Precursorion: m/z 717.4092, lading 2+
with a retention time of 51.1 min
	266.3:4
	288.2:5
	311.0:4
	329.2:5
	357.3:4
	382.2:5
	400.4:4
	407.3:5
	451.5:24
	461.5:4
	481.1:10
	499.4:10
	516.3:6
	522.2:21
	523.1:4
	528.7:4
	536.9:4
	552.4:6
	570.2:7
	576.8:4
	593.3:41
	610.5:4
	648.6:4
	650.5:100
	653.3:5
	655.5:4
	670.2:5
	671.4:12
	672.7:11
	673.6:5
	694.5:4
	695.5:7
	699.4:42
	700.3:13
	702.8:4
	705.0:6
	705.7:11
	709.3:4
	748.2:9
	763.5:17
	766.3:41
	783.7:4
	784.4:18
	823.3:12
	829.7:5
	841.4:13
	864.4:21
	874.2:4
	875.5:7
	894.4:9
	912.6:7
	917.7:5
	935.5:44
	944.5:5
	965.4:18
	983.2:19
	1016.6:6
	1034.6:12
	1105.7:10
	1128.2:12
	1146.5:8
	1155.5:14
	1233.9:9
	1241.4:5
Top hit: SLGAAVATIGAAYLR
Probability correct: 99%
Molecular formula: C64H108N18O19; Calculated mass: 1432.8038 Da; Precursor error: +0.0 ppm; Peptide ends: one end was not made by the enzyme
Fragment matches:
	266.3:4 [unknown]
	288.2:5 [y(2)]
	311.0:4 [b(4)-H2O]
	329.2:5 [b(4)]
	357.3:4 [unknown]
	382.2:5 [unknown]
	400.4:4 [b(5)]
	407.3:5 [unknown]
	451.5:24 [y(3)]
	461.5:4 [unknown]
	481.1:10 [b(6)-H2O]
	499.4:10 [b(6)]
	516.3:6 [unknown]
	522.2:21 [y(4)]
	523.1:4 [y(4)+i]
	528.7:4 [unknown]
	536.9:4 [unknown]
	552.4:6 [b(7)-H2O]
	570.2:7 [b(7)]
	576.8:4 [unknown]
	593.3:41 [y(5)]
	610.5:4 [unknown]
	648.6:4 [unknown]
	650.5:100 [y(6)]
	653.3:5 [b(8)-H2O]
	655.5:4 [unknown]
	670.2:5 [unknown]
	671.4:12 [b(8)]
	672.7:11 [unknown]
	673.6:5 [unknown]
	694.5:4 [unknown]
	695.5:7 [unknown]
	699.4:42 [unknown]
	700.3:13 [unknown]
	702.8:4 [unknown]
	705.0:6 [unknown]
	705.7:11 [unknown]
	709.3:4 [unknown]
	748.2:9 [unknown]
	763.5:17 [y(7)]
	766.3:41 [b(9)-H2O]
	783.7:4 [unknown]
	784.4:18 [b(9)]
	823.3:12 [b(10)-H2O]
	829.7:5 [unknown]
	841.4:13 [b(10)]
	864.4:21 [y(8)]
	874.2:4 [unknown]
	875.5:7 [unknown]
	894.4:9 [b(11)-H2O]
	912.6:7 [b(11)]
	917.7:5 [unknown]
	935.5:44 [y(9)]
	944.5:5 [unknown]
	965.4:18 [b(12)-H2O]
	983.2:19 [unknown]
	1016.6:6 [y(10)-H2O]
	1034.6:12 [y(10)]
	1105.7:10 [y(11)]
	1128.2:12 [unknown]
	1146.5:8 [b(13)]
	1155.5:14 [unknown]
	1233.9:9 [y(13)]
	1241.4:5 [unknown]

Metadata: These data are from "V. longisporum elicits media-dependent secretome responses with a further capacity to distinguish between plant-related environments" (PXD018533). organism=Verticillium longisporum. Conditions of this sample: strain: Vl43; material: culture supernatant (exoproteome); medium: simulated xylem medium; time: 4 days in test medium after 4 days pre-culture. The peptides come from proteins digested with trypsin. Instrument and fragmentation method: LTQ Orbitrap Velos, CID. The fragment scans are low resolution (about ±0.5 m/z).